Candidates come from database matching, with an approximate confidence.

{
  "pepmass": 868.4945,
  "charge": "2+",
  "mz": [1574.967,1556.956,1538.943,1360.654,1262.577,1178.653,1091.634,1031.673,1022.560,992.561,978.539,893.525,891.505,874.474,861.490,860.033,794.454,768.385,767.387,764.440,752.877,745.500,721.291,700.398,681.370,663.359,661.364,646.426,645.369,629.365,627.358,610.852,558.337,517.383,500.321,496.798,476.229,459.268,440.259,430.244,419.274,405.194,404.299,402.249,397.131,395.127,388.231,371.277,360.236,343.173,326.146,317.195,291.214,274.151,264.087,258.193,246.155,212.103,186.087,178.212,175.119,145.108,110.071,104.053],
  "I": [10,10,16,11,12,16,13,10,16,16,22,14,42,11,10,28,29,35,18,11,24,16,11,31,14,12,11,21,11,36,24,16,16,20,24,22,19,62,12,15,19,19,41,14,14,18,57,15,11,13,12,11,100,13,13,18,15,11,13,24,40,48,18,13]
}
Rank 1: [iTRAQ4plex]-ATAAVSLSPPPLPSQR [99%]
Modifications: an iTRAQ 4-plex tag on the N-terminus | Elemental formula: C74[13C]3H130N21[15N]O23 | Theoretical neutral mass: 1734.9750 Da | Precursor error: -0.3 ppm | Share of listed intensity explained: 30% | Backbone bonds with an ion: 9 of 15 | Taxon: Mus musculus | Order not shown by the fragments: A1-T2, P10-Q15
Marked peaks:
175.119 y1
794.454 y7
891.505 y8
978.539 y9
1178.653 y11
317.195 b2
388.231 b3
459.268 b4
558.337 b5
645.369 b6
874.474 y8-NH3
627.358 b6-H2O
360.236 a3
145.108 tag ion

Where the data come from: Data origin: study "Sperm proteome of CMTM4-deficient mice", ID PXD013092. The material is from Mus musculus. Conditions of this sample: material: sperm; itraq mix: Cmtm4 knockout and wild type. Proteins were subjected to digestion with trypsin. Tandem mass spectra were obtained on Q Exactive.